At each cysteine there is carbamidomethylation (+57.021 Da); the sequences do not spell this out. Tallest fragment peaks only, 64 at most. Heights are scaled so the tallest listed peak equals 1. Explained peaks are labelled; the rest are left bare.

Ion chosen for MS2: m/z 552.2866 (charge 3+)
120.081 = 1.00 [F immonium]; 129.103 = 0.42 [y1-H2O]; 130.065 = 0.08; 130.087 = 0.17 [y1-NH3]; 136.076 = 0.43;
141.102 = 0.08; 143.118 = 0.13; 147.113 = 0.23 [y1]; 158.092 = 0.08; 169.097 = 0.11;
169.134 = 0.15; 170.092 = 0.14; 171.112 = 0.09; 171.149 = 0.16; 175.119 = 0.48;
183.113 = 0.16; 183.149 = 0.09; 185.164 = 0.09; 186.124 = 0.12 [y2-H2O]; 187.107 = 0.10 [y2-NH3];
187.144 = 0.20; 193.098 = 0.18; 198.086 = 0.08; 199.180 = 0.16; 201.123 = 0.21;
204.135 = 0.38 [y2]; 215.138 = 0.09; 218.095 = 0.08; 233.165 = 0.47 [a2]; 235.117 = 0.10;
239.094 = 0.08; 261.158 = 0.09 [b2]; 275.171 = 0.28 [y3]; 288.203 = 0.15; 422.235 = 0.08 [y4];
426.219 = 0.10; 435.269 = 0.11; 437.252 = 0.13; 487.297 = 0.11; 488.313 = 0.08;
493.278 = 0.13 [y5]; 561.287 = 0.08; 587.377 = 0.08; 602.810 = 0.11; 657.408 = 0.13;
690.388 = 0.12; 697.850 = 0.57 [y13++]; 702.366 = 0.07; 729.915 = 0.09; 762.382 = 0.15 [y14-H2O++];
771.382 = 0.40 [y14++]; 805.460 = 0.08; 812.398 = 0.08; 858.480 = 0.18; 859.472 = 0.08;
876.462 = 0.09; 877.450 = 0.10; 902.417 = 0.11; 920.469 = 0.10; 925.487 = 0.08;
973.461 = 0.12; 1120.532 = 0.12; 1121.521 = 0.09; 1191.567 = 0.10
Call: IFTDRLSEAEAFAGK (confidence 99%)
Elemental formula: C74H115N19O24; Calculated mass: 1653.8362 Da; Intensity explained: 43%; Bonds covered: 7 of 14; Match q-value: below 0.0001; Protein's organism: Frankia alni; Neutral mass: 1653.838 Da; Order not fixed by the main ion series: T3-E10

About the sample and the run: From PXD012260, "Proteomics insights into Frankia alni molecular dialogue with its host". Sample from Frankia alni ACN14a. Conditions of this sample: strain: ACN14a. The proteins underwent trypsin digestion. Instrument: Q Exactive.